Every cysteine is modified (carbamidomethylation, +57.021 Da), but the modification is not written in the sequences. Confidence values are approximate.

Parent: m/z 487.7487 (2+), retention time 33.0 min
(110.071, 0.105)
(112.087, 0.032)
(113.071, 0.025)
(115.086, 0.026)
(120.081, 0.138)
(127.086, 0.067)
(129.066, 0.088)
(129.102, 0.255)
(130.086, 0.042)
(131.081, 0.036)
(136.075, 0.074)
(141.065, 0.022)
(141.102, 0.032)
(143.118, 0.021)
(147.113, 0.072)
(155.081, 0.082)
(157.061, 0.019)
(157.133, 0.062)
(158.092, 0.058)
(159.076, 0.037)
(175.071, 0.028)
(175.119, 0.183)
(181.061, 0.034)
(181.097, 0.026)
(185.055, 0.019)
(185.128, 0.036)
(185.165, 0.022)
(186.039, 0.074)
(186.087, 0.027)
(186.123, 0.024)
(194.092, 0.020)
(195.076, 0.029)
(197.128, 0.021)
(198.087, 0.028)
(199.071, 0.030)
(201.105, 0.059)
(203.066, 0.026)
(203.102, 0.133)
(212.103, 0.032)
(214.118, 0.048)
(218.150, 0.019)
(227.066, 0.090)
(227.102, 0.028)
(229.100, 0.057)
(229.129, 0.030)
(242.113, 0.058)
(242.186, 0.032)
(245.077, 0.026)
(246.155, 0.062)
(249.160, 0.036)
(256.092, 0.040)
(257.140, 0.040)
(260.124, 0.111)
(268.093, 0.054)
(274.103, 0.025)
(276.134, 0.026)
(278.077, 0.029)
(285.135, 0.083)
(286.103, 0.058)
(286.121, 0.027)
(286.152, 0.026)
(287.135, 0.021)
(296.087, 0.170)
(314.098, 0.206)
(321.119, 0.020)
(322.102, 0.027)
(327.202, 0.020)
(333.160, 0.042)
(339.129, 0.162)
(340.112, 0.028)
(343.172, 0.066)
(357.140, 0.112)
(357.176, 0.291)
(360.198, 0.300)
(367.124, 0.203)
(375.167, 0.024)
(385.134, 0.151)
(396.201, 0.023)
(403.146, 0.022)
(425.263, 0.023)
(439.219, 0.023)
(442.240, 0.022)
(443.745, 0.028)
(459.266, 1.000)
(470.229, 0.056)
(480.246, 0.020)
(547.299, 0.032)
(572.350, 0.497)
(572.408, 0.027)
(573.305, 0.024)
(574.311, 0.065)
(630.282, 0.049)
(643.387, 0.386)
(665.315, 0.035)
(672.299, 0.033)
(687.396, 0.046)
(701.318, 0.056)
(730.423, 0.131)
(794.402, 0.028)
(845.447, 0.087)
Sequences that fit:
- EN[Deamidated]SAIVNAR: firm, 99%
Modifications: deamidation on N2
Chemical formula: C39H67N13O16
Calculated monoisotopic mass: 973.4829 Da
Cleavages seen: 8 of 8
Precursor neutral mass: 973.483 Da
Stretches of unproven order: none
Explained peaks: {"112.087": "immonium R-17", "131.081": "int SA-28", "141.065": "int SA-18", "157.133": "int AI-28", "158.092": "y1-17", "159.076": "int SA", "175.071": "int N[Deamidated]S-28", "175.119": "y1", "185.055": "int N[Deamidated]S-18", "185.128": "int AI", "186.087": "int NA", "186.123": "int VN-28", "203.066": "int N[Deamidated]S", "214.118": "int VN", "227.066": "b2-18", "229.129": "y2-17", "245.077": "b2", "246.155": "y2", "256.092": "int N[Deamidated]SA-18", "274.103": "int N[Deamidated]SA", "314.098": "b3-18", "327.202": "int IVN", "343.172": "y3-17", "360.198": "y3", "385.134": "b4-18", "403.146": "b4", "442.240": "y4-17", "459.266": "y4", "572.350": "y5", "643.387": "y6", "730.423": "y7", "845.447": "y8"}

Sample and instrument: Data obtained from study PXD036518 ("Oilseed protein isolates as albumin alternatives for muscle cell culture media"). Sample details: organism: Brassica napus; material: rapeseed protein isolate; extract: alkaline extraction, acid precipitation, soluble at pH 7.2, ultrafiltration 3 kDa. The digesting enzyme was trypsin. The instrument was Orbitrap Exploris 480, and the fragmentation method was HCD.